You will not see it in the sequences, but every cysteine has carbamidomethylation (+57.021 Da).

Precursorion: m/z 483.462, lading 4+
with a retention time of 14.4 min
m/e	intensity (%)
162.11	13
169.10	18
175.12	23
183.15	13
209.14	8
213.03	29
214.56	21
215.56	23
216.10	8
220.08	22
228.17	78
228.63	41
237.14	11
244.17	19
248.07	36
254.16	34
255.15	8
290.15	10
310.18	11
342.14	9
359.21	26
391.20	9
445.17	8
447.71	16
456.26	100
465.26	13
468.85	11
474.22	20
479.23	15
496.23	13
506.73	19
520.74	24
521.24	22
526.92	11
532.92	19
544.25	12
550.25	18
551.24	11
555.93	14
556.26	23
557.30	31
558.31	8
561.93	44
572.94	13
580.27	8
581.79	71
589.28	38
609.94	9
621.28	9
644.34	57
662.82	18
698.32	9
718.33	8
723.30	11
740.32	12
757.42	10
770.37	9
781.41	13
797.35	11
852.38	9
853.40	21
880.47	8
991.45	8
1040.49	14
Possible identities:
1. SCSGSQFHCVHSTPPSR - very strong
Mods: only the fixed ones
Formula: C78H119N27O27S2
Calculated mass: 1929.8210 Da
Share of listed intensity explained: 45%
Cleavages seen: 13 of 16
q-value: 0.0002
Protein: Low-density lipoprotein receptor-related protein 2 (LRP2, F6ZGI6)
Species: Equus caballus
Precursor neutral mass: 1929.819 Da
Order taken from the database: S1-C2, S5-Q6, P15-S16
Peak assignments: 456.26 (y4+); 644.34 (y6+); 561.93 (y15+++); 228.63 (y4++); 589.28 (y10++); 248.07 (b2+); 557.30 (y5+); 359.21 (y3+); 520.74 (y9++); 175.12 (y1+); 220.08 (a2+); 532.92 (y14+++); 662.82 (y11++); 1040.49 (y9+); 781.41 (y7+); 237.14 (int(VH)); 391.20 (y7++); 770.37 (y13++); 216.10 (int(SQ)); 880.47 (y8+); 718.33 (y12-NH3++); 209.14 (int(VH-CO)); 580.27 (y10-H2O++)

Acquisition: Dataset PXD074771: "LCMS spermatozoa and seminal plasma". The sample originates from Equus caballus. Proteolytic enzyme: trypsin. The fragmentation method was HCD, and the measurements were made on Q Exactive HF.